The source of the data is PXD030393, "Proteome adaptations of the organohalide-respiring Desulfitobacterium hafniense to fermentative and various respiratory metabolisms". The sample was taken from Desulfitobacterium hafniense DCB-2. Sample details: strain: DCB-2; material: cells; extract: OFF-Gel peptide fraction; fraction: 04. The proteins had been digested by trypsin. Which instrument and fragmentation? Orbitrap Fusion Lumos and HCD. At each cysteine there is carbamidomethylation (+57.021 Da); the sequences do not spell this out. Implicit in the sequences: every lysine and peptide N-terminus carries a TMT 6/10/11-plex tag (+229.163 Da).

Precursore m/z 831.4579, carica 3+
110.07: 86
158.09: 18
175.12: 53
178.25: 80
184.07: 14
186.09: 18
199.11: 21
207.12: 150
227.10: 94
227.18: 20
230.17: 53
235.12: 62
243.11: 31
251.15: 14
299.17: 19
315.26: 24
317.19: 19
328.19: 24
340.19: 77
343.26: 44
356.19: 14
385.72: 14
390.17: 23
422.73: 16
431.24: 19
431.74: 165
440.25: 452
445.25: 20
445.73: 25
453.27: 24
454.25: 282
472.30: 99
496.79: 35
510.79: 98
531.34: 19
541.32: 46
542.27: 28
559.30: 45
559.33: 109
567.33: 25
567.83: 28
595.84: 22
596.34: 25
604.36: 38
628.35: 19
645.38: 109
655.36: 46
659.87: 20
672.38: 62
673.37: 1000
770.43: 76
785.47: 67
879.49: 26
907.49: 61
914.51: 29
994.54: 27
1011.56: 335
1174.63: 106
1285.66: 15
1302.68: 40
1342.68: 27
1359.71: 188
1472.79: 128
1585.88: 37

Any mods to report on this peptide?
The answer is no.

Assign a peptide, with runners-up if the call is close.
1) IESNPHLLGQYPEILNQAAR, probability 0.99

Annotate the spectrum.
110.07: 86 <imm H>
158.09: 18 <y1-NH3>
175.12: 53 <y1>
178.25: 80 <?>
184.07: 14 <?>
186.09: 18 <internal GQ>
199.11: 21 <internal PE-CO>
207.12: 150 <internal PH-CO>
227.10: 94 <internal PE>
227.18: 20 <internal LL>
230.17: 53 <cleaved tag>
235.12: 62 <internal PH>
243.11: 31 <internal NQ>
251.15: 14 <internal HL>
299.17: 19 <internal LGQ>
315.26: 24 <a1>
317.19: 19 <y3>
328.19: 24 <?>
340.19: 77 <internal PEI>
343.26: 44 <b1>
356.19: 14 <internal LNQ>
385.72: 14 <?>
390.17: 23 <internal YPE>
422.73: 16 <?>
431.24: 19 <?>
431.74: 165 <?>
440.25: 452 <?>
445.25: 20 <y4>
445.73: 25 <b6-NH3^2>
453.27: 24 <internal PEIL>
454.25: 282 <b6^2>
472.30: 99 <b2>
496.79: 35 <?>
510.79: 98 <b7^2>
531.34: 19 <a3>
541.32: 46 <b3-H2O>
542.27: 28 <y5-NH3>
559.30: 45 <y5>
559.33: 109 <b3>
567.33: 25 <b8^2>
567.83: 28 <b8^2 M+1>
595.84: 22 <b9^2>
596.34: 25 <b9^2 M+1>
604.36: 38 <?>
628.35: 19 <?>
645.38: 109 <a4>
655.36: 46 <b4-H2O>
659.87: 20 <b10^2>
672.38: 62 <y6>
673.37: 1000 <b4>
770.43: 76 <b5>
785.47: 67 <y7>
879.49: 26 <a6>
907.49: 61 <b6>
914.51: 29 <y8>
994.54: 27 <y9-NH3>
1011.56: 335 <y9>
1174.63: 106 <y10>
1285.66: 15 <y11-NH3>
1302.68: 40 <y11>
1342.68: 27 <y12-NH3>
1359.71: 188 <y12>
1472.79: 128 <y13>
1585.88: 37 <y14>